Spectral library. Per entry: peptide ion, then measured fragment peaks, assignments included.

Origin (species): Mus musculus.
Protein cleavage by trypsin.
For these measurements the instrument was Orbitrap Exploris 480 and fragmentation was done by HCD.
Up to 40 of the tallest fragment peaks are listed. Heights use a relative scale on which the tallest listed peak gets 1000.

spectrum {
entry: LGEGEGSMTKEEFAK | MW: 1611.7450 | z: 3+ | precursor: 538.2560
159.08=304
169.13=472
171.11=360 b_2
173.13=327
175.12=276
187.07=397
204.13=161
217.14=638
218.15=228 y_2
244.09=212 internal GEG
301.19=544
365.22=162 y_3
388.70=162
417.21=186
453.23=161
475.23=373
545.25=171
564.27=323 y_10++
602.76=310
623.31=187 y_5
628.79=159 y_11++
657.31=473 y_12++
659.30=348
659.81=198
707.83=421
708.33=422
713.33=169
721.82=174 y_13++
750.34=541 y_14++
751.39=342 y_6
808.40=178
833.41=1000
852.46=468
853.44=175
905.45=794
964.46=313
983.49=212 y_8
1070.52=170 y_9
1127.55=395 y_10
1314.61=167
}
Conf.: 0.99

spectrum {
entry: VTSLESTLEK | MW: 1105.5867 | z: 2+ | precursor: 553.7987
120.08=1000
128.11=133
129.10=96 y_1-H2O
130.09=62 y_1-NH3
147.11=111 y_1
169.13=122
171.11=90
173.13=360 a_2
175.12=118
183.11=128 b_2-H2O
189.09=53
199.11=68
201.12=242 b_2
215.14=59
226.12=72
235.11=67
248.16=61
255.15=55
270.14=71 b_3-H2O
276.16=63 y_2
327.69=58
433.73=364
498.27=56
502.75=64
561.28=62
577.32=124 y_5
618.63=68
618.97=98
706.36=220 y_6
707.35=64
721.33=54
725.83=79
755.36=73
807.36=142
808.37=383
819.44=129 y_7
906.47=443 y_8
907.46=267
988.43=101
1007.53=188 y_9
}
Conf.: 0.99